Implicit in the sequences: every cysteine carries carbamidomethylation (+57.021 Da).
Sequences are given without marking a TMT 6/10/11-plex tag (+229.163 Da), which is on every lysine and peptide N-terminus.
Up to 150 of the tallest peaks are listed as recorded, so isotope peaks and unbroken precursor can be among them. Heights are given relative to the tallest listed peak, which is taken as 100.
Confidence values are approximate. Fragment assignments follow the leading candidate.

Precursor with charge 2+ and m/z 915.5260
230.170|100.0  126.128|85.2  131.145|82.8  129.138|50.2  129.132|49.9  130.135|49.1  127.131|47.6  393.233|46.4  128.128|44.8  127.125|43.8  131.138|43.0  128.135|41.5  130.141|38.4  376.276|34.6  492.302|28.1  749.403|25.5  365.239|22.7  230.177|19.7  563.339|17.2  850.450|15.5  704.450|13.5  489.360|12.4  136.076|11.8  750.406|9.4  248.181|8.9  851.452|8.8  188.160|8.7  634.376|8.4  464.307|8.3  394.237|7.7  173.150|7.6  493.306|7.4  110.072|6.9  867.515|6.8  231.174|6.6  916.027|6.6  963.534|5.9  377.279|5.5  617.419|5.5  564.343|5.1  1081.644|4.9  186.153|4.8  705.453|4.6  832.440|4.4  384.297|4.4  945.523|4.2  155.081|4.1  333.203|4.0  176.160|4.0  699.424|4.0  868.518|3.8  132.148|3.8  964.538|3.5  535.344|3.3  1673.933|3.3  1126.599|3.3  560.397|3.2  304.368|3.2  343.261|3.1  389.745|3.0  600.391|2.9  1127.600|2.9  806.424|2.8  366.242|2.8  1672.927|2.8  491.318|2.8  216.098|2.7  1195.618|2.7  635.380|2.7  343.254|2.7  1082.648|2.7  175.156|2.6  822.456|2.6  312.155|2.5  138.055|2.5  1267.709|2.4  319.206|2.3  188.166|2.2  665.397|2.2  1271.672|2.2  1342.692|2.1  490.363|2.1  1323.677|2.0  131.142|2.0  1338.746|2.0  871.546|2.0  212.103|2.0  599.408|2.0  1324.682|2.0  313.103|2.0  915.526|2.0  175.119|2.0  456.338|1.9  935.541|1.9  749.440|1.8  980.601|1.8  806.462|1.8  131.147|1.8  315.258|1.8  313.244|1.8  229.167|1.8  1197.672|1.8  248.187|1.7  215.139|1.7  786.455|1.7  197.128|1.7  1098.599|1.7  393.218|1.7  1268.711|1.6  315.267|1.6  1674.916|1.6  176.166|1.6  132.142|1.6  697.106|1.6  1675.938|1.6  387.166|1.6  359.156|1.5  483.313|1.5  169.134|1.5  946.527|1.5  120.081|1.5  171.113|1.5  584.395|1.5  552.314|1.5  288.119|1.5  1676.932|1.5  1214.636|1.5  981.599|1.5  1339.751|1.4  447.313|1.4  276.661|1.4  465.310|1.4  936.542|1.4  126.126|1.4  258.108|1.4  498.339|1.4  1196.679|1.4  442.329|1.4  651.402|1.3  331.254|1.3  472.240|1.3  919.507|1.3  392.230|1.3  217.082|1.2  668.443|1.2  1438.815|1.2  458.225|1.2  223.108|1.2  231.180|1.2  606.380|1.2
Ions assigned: 376.276: y1 +K | 489.360: y2 +I | 617.419: y3 +Q | 704.450: y4 +S | 867.515: y5 +Y | 980.601: y6 +L | 1081.644: y7 +T | 1196.679: y8 +D | 1267.709: y9 +A | 1338.746: y10 +A | 393.233: b1 +Y | 492.302: b2 +V | 563.339: b3 +A | 634.376: b4 +A | 749.403: b5 +D | 850.450: b6 +T | 963.534: b7 +L | 1126.599: b8 +Y | 599.408: y3-H2O | 600.391: y3-NH3 | 832.440: b6-H2O | 945.523: b7-H2O | 1195.618: b9-H2O | 1323.677: b10-H2O | 365.239: a1 | 464.307: a2 | 535.344: a3 | 606.380: a4 | 822.456: a6 | 935.541: a7 | 1098.599: a8 | 915.526: p(2+) | 171.113: internal VA | 197.128: internal TL-H2O | 215.139: internal TL | 216.098: internal SQ | 217.082: internal DT | 258.108: internal AAD | 288.119: internal ADT | 359.156: internal AADT | 136.076: immonium Y | 230.170: tag ion | 126.126: tag reporter | 126.128: tag reporter | 127.125: tag reporter | 127.131: tag reporter | 128.128: tag reporter | 128.135: tag reporter | 129.132: tag reporter | 129.138: tag reporter | 130.135: tag reporter | 130.141: tag reporter | 131.138: tag reporter | 131.142: tag reporter | 131.145: tag reporter | 131.147: tag reporter | 132.148: tag reporter isotope | 231.174: tag ion isotope | 366.242: a1 isotope | 377.279: y1 isotope | 394.237: b1 isotope | 465.310: a2 isotope | 490.363: y2 isotope | 493.306: b2 isotope | 564.343: b3 isotope | 635.380: b4 isotope | 705.453: y4 isotope | 750.406: b5 isotope | 851.452: b6 isotope | 868.518: y5 isotope | 936.542: a7 isotope | 946.527: b7-H2O isotope | 964.538: b7 isotope | 981.599: y6 isotope | 1082.648: y7 isotope | 1127.600: b8 isotope | 1197.672: y8 isotope | 1268.711: y9 isotope | 1324.682: b10-H2O isotope | 1339.751: y10 isotope
Peptide: YVAADTLYSQIK
Confidence in the match: very strong, 99%
Also possible: nothing close
Modifications: only the fixed ones
Formula: C79[13C]8H138N16[15N]2O24
Calculated mass: 1829.0340 Da
Explained intensity: 85%
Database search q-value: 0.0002
Protein: Dystonin (DST, Q03001)
Location: 6019-6030
Taxon: Homo sapiens
Order not fixed by the main ion series: none

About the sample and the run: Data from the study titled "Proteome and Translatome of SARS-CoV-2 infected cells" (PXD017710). Sample: Homo sapiens. Sample conditions: run type: fraction series; material: cells; fraction: 5. Proteins were digested with trypsin. Fragment spectra were generated by HCD and measured on Q Exactive HF.